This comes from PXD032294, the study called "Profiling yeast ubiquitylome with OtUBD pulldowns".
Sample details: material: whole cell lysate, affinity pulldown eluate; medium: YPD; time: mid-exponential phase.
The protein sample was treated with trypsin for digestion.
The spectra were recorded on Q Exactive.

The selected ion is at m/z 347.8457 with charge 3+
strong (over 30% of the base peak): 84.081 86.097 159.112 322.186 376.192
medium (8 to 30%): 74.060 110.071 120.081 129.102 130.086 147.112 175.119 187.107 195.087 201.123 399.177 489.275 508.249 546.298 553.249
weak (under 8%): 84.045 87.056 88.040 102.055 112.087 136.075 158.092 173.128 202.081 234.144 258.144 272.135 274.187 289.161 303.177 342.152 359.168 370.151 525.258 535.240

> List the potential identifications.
{"GHFGPGLSNR": "99%"}

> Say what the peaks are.
immonium L/I = 86.10; immonium N = 87.06; immonium H = 110.07; immonium R-NH3 = 112.09; immonium F = 120.08; y1-NH3 = 158.09; int(LS-CO) = 173.13; y1 = 175.12; b2 = 195.09; int(LS) = 201.12; int(SN) = 202.08; int(GLS) = 258.14; y2-NH3 = 272.14; y2 = 289.16; b3 = 342.15; y3-NH3 = 359.17; y3 = 376.19; b4 = 399.18; y4 = 489.28; a6 = 525.26; b6-H2O = 535.24; y5 = 546.30; b6 = 553.25

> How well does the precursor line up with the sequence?
A theoretical m/z of 347.8457 puts the error at +0.1 ppm.

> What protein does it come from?
DER1-like family member protein 1 (DFM1, Q12743), residues 105 to 114.

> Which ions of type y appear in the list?
y1, y2, y3, y4 and y5.